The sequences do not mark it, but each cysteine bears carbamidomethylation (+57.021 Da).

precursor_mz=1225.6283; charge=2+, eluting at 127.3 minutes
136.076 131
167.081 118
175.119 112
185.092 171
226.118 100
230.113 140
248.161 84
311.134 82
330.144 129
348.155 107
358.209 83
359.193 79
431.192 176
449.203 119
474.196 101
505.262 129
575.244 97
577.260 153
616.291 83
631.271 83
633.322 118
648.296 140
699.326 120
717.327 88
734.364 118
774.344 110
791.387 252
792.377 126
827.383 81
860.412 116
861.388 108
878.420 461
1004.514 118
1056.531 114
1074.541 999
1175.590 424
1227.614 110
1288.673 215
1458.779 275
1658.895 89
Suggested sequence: GSPSYTQASLGLLTPVSGTQEQTK [probable, 90%]
Modified residues: none; Calculated mass: 2449.2336 Da; Precursor mass error: +3.4 ppm; Explained intensity: 81%; Bonds covered: 11 of 23; Precursor neutral mass: 2449.242 Da; Residues whose order the peaks leave open: G1-A8, S9-L10, G11-L12, P15-V16, E21-Q22, T23-K24
Matched peaks: 136.08: immonium Y; 167.08: internal SP-H2O; 185.09: internal SP; 230.11: internal TQ; 248.16: y2; 311.13: b4-H2O; 330.14: internal PSY-H2O; 348.16: internal PSY; 358.21: y3-H2O; 359.19: y3-NH3; 449.20: internal PSYT; 474.20: b5-H2O; 505.26: y4; 575.24: b6-H2O; 577.26: internal PSYTQ; 616.29: y5-NH3; 633.32: y5; 648.30: internal PSYTQA; 734.36: y6; 774.34: b8-H2O; 791.39: y7; 860.41: y8-H2O; 878.42: y8; 1056.53: y10-H2O; 1074.54: y10; 1175.59: y11; 1288.67: y12; 1458.78: y14; 1658.90: y16

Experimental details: The sample comes from Homo sapiens. Sample details: material: breast tumour tissue (FFPE) spiked with super-SILAC mix. The digestion used trypsin. Peptide fragmentation: HCD.